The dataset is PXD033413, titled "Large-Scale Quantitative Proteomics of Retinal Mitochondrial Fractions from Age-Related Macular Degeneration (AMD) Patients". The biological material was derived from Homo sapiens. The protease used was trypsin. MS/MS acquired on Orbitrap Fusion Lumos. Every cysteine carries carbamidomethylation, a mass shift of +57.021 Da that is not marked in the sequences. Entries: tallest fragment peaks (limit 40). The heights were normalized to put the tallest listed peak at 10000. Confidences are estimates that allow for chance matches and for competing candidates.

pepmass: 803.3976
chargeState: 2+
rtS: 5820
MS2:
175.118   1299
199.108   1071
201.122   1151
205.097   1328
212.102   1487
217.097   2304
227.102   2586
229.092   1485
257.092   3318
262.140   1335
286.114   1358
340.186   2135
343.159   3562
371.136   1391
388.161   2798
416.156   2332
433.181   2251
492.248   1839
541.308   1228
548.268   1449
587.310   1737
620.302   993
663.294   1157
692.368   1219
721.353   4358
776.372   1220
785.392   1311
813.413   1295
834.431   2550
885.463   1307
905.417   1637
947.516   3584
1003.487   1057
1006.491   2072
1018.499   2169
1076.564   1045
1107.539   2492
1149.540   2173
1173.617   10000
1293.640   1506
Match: FGGGNPELLTQMVS[+27.9949]K, 0.90
Modified residues: formylation on S14; Monoisotopic mass: 1604.7868 Da; Precursor error: -3.9 ppm; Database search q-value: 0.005; From protein: Trifunctional enzyme subunit alpha, mitochondrial (HADHA, P40939); Protein's organism: Homo sapiens; Measured neutral mass: 1604.781 Da
Peak identities:
199.11 → int. PE-CO
205.10 → b2
212.10 → int. NP
227.10 → int. PE
229.09 → int. GGN
262.14 → y2
286.11 → int. GGGN
340.19 → int. PEL
416.16 → b5-NH3
433.18 → b5
492.25 → y4
587.31 → y10++
620.30 → y5
721.35 → y6
834.43 → y7
947.52 → y8
1076.56 → y9
1173.62 → y10